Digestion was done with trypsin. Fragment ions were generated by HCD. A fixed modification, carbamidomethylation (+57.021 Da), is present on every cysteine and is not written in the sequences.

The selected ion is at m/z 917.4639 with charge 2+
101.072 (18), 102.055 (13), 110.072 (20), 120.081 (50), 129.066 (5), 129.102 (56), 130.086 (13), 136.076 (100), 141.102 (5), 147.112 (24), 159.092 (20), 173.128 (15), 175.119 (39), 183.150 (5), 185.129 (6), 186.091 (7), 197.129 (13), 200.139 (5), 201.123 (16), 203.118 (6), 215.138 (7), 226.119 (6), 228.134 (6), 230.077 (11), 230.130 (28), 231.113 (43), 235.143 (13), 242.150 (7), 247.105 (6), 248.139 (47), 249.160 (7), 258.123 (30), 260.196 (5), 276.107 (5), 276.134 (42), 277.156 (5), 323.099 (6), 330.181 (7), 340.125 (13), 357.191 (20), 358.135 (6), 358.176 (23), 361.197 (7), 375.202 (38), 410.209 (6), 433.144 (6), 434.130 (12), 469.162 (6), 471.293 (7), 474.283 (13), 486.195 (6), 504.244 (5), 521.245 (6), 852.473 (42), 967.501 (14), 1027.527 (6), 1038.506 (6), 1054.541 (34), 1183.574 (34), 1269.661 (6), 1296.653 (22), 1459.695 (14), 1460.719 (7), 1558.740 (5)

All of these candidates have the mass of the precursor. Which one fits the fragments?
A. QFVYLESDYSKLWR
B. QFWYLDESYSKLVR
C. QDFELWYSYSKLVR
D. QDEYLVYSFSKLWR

A
How many b and y ions does each candidate match? 10 for A, 2 for B, 1 for C and 3 for D.

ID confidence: 99%
Ions assigned: 101.072 = a1, 102.055 = imm E, 120.081 = imm F, 136.076 = imm Y, 159.092 = imm W, 175.119 = y1, 248.139 = a2, 249.160 = YL-CO internal, 258.123 = b2-H2O, 276.134 = b2, 277.156 = YL internal, 357.191 = b3-H2O, 358.176 = b3-NH3, 361.197 = y2, 375.202 = b3, 410.209 = FVY internal, 474.283 = y3, 521.245 = b4-NH3, 852.473 = y6, 967.501 = y7, 1054.541 = y8, 1183.574 = y9, 1296.653 = y10